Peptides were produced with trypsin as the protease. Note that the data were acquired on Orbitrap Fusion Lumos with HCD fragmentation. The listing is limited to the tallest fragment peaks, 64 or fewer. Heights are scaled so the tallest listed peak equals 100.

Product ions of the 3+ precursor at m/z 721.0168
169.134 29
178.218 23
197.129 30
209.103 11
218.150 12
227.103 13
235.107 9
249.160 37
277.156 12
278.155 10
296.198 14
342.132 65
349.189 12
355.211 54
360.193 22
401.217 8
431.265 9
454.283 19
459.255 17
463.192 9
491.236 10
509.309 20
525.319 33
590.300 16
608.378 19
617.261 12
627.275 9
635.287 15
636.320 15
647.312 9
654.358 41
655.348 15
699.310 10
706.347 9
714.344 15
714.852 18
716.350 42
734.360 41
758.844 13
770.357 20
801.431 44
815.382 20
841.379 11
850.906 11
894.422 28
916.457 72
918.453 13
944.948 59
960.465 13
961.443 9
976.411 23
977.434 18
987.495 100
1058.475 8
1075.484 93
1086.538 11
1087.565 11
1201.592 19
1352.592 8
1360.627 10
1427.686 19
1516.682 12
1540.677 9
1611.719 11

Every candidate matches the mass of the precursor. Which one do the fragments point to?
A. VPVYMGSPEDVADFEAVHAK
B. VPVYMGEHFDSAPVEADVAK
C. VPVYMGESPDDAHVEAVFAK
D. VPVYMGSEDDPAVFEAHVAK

Choice A (VPVYMGSPEDVADFEAVHAK). Matched b and y ions stand at 22 for A, 6 for B, 10 for C and 15 for D.

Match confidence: 0.95
Peak labels:
218.150  y2+
355.211  y3+
454.283  y4+
525.319  y5+
654.358  y6+
801.431  y7+
401.217  y7++
916.457  y8+
987.495  y9+
1086.538  y10+
1201.592  y11+
1427.686  y13+
714.344  y13++
197.129  b2+
296.198  b3+
459.255  b4+
590.300  b5+
647.312  b6+
734.360  b7+
960.465  b9+
1075.484  b10+
1360.627  b13+
716.350  b7-H2O+
169.134  a2+
431.265  a4+
209.103  internal HA
227.103  internal PE
342.132  internal PED
360.193  internal PVY
491.236  internal PVYM
635.287  internal PVYMGS
714.852  y13++ M+1